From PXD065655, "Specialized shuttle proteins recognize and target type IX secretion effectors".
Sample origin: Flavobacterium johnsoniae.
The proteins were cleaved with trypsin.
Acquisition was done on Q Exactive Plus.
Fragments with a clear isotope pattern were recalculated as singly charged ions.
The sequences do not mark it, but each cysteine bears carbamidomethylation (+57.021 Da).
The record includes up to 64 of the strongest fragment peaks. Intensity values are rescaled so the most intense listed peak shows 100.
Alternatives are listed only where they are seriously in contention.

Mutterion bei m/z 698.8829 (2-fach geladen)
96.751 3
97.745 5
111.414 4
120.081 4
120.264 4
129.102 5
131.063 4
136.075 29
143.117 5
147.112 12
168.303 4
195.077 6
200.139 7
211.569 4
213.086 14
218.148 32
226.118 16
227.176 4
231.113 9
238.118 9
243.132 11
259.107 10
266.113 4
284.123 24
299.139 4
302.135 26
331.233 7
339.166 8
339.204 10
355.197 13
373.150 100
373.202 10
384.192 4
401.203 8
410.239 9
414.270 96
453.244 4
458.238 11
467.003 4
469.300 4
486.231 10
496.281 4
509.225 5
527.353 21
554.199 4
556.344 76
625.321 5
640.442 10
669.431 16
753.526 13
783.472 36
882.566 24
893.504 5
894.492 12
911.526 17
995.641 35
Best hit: [Gln->pyro-Glu]-QFNLQNLPQIAK
Match probability: 99%
PTMs: cyclisation to pyroglutamate on the N-terminus | Chemical formula: C64H101N17O18 | Error: +0.1 ppm | Bonds covered: 9 of 11 | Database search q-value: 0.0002
Annotated peaks: y1 = 147.112 | y2 = 218.148 | y3 = 331.233 | y5 = 556.344 | y6 = 669.431 | y7 = 783.472 | y8 = 911.526 | b2 = 259.107 | b3 = 373.150 | b4 = 486.231 | y1-H2O = 129.102 | y2-H2O = 200.139 | y8-NH3 = 894.492 | a2 = 231.113 | a4 = 458.238 | internal PQ = 226.118 | internal LPQ = 339.204 | internal PQIA = 410.239 | internal QNLP = 453.244 | F immonium = 120.081